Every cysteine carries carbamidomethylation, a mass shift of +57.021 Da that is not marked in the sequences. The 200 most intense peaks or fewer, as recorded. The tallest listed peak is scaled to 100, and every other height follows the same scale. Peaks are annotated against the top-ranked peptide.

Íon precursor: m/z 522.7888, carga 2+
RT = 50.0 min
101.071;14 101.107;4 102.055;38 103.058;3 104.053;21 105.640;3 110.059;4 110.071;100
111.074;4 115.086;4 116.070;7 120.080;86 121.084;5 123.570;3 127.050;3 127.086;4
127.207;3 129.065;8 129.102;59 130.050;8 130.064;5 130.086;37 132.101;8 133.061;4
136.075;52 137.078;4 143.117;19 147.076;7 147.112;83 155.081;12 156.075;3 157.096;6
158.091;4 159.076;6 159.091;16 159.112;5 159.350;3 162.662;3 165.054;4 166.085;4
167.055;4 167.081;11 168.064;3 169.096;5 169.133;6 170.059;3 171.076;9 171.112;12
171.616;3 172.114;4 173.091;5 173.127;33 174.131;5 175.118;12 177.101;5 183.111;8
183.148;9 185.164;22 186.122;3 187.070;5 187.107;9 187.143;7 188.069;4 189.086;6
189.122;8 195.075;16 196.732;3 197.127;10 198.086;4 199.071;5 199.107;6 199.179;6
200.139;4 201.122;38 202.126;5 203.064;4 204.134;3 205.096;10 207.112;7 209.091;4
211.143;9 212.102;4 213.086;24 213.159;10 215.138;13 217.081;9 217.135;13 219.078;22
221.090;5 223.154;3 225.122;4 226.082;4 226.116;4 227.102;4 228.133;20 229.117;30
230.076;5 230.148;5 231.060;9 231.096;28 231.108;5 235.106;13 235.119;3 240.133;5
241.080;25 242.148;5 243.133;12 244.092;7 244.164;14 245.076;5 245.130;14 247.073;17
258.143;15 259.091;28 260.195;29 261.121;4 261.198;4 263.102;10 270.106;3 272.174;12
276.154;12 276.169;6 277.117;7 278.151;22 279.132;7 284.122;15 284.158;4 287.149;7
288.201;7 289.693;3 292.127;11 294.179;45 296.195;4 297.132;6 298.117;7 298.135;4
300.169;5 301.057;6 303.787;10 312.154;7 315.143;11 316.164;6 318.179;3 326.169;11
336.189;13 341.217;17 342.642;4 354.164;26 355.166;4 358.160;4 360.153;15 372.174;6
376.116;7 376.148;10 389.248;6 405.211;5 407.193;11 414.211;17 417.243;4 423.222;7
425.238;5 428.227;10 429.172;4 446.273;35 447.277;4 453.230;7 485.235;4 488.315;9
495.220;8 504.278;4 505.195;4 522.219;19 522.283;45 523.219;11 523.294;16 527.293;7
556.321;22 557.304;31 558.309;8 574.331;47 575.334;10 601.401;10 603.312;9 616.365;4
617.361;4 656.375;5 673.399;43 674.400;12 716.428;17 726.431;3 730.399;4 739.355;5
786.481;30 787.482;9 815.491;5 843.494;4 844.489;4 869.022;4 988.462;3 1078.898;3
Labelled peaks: immonium Q 101.071, immonium K 101.107, a1 102.055, a1 isotope 103.058, y1-H2O 129.102, y1-NH3 130.086, y1 147.112, immonium W 159.091, a2 231.096, b2-H2O 241.080, b2 259.091, y2 260.195, y2 isotope 261.198, internal LVQ 341.217, b3-H2O 354.164, b3-H2O isotope 355.166, b3 372.174, internal VQW 414.211, internal QWI 428.227, y3 446.273, y3 isotope 447.277, b4-H2O 453.230, internal LVQW 527.293, y4-H2O 556.321, y4-NH3 557.304, y4-NH3 isotope 558.309, y4 574.331, y4 isotope 575.334, y5-NH3 656.375, y5 673.399, y5 isotope 674.400, y6 786.481, y6 isotope 787.482
Best match: EELVQWIK (very high)
Modifications: none
Chemical formula: C49H77N11O14
Theoretical neutral mass: 1043.5651 Da
Error: -2.0 ppm
Matched intensity: 31%
Backbone bonds with an ion: 6 of 7
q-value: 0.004
Protein: Reticulocalbin-3 (LOC116296008, A0A6P8HWS6)
Protein positions: 94-101
Precursor neutral mass: 1043.563 Da
Stretches of unproven order: none

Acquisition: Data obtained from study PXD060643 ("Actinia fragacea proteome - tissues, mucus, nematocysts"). Sample source (organism): Actinia fragacea. The digestion used trypsin. Acquisition details: instrument Q Exactive HF, fragmentation HCD.